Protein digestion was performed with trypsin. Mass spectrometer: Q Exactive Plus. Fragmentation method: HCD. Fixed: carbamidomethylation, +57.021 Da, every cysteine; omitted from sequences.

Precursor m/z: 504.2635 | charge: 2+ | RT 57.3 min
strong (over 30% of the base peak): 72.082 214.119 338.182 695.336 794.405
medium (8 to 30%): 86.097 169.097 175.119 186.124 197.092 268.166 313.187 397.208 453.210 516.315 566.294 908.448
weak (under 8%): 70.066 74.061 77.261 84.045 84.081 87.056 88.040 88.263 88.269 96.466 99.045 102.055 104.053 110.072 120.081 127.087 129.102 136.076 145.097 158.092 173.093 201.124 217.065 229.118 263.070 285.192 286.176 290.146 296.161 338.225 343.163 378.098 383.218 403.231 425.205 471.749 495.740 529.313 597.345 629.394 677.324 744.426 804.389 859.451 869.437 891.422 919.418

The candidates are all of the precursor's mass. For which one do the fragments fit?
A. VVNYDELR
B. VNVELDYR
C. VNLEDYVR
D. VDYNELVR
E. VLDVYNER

B, sequence VNVELDYR. The number of matched b and y ions is 4 for A, 9 for B, 4 for C, 4 for D and 2 for E.

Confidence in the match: very strong, 99%
Assignments: y1 (175.119), y2 (338.182), y3 (453.210), y4 (566.294), y5 (695.336), y6 (794.405), y7 (908.448), b2 (214.119), b3 (313.187), y1-NH3 (158.092), y5-H2O (677.324), y7-NH3 (891.422), b2-NH3 (197.092), b3-NH3 (296.161), b4-NH3 (425.205), a2 (186.124), a3 (285.192), int(VE-CO) (201.124), int(VE) (229.118), int(NVE) (343.163), immonium V (72.082), immonium E-H2O (84.045), immonium L/I (86.097), immonium N (87.056), immonium D (88.040), immonium E (102.055), immonium Y (136.076)
Looks chimeric with: M(ox)DDILIDR, charge 2, m/z 503.75; its peaks: b2 (263.070), y2 (290.146), b3 (378.098), y3 (403.231), y4 (516.315), y5 (629.394), y6 (744.426), y7 (859.451)